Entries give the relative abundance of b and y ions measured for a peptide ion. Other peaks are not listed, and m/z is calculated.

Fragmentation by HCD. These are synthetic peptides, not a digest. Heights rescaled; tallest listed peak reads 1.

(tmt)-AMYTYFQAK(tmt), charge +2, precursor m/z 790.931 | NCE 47
mz:301.207 ab:1.00 <b1>
mz:376.276 ab:0.23 <y1>
mz:432.248 ab:0.68 <b2>
mz:447.313 ab:0.17 <y2>
mz:575.371 ab:0.07 <y3>
mz:595.311 ab:0.38 <b3>
mz:696.359 ab:0.30 <b4>
mz:722.440 ab:0.07 <y4>
mz:859.422 ab:0.09 <b5>
mz:885.503 ab:0.01 <y5>
mz:1006.491 ab:0.03 <b6>

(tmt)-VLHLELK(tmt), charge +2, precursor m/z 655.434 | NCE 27
mz:329.239 ab:0.90 <b1>
mz:376.276 ab:1.00 <y1>
mz:434.776 ab:0.13 <y5 2+>
mz:442.323 ab:0.95 <b2>
mz:489.360 ab:0.84 <y2>
mz:491.318 ab:0.31 <y6 2+>
mz:579.382 ab:0.40 <b3>
mz:618.402 ab:0.69 <y3>
mz:692.466 ab:0.44 <b4>
mz:731.486 ab:0.63 <y4>
mz:821.508 ab:0.57 <b5>
mz:868.545 ab:0.91 <y5>
mz:934.592 ab:0.25 <b6>
mz:981.629 ab:0.48 <y6>

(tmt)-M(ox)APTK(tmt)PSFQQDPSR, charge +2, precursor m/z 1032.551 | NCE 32
mz:175.119 ab:0.07 <y1>
mz:359.204 ab:1.00 <y3>
mz:377.206 ab:0.09 <b1>
mz:448.243 ab:0.08 <b2>
mz:474.231 ab:0.02 <y4>
mz:646.343 ab:0.01 <b4>
mz:709.883 ab:0.03 <y10 2+>
mz:730.348 ab:0.02 <y6>
mz:808.933 ab:0.14 <y12 2+>
mz:844.452 ab:0.13 <y13 2+>
mz:853.453 ab:0.05 <b11 2+>
mz:877.416 ab:0.02 <y7>
mz:945.495 ab:0.01 <b13 2+>
mz:1003.601 ab:0.09 <b5>
mz:1061.501 ab:0.17 <y9>
mz:1418.759 ab:0.02 <y10>
mz:1616.859 ab:0.09 <y12>
mz:1687.896 ab:0.04 <y13>
mz:1705.898 ab:0.18 <b11>

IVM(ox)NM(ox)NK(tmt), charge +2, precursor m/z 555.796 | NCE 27
mz:213.160 ab:0.12 <b2>
mz:360.195 ab:0.23 <b3>
mz:376.202 ab:0.05 <y4 2+>
mz:376.276 ab:0.13 <y1>
mz:449.720 ab:1.00 <y5 2+>
mz:474.238 ab:0.04 <b4>
mz:490.319 ab:0.26 <y2>
mz:499.254 ab:0.23 <y6 2+>
mz:621.273 ab:0.05 <b5>
mz:637.354 ab:0.14 <y3>
mz:751.397 ab:0.31 <y4>
mz:898.432 ab:0.12 <y5>

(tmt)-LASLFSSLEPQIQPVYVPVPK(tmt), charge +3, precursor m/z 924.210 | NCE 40
mz:343.254 ab:0.09 <b1>
mz:376.276 ab:0.09 <y1>
mz:414.291 ab:0.08 <b2>
mz:473.328 ab:1.00 <y2>
mz:501.323 ab:0.14 <b3>
mz:572.397 ab:0.03 <y3>
mz:614.407 ab:0.21 <b4>
mz:669.450 ab:0.30 <y4>
mz:761.476 ab:0.15 <b5>
mz:768.518 ab:0.04 <y5>
mz:848.508 ab:0.11 <b6>
mz:931.581 ab:0.02 <y6>
mz:935.540 ab:0.13 <b7>
mz:1048.624 ab:0.07 <b8>
mz:1127.703 ab:0.02 <y8>
mz:1177.667 ab:0.23 <b9>
mz:1402.778 ab:0.02 <b11>

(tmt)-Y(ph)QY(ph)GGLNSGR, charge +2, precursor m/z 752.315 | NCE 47
mz:175.119 ab:1.00 <y1>
mz:232.140 ab:0.44 <y2>
mz:319.172 ab:0.38 <y3>
mz:433.215 ab:0.28 <y4>
mz:473.200 ab:0.82 <b1>
mz:546.299 ab:0.15 <y5>
mz:601.258 ab:0.60 <b2>
mz:603.321 ab:0.19 <y6>
mz:660.342 ab:0.31 <y7>
mz:844.288 ab:0.11 <b3>
mz:901.310 ab:0.12 <b4>
mz:958.331 ab:0.34 <b5>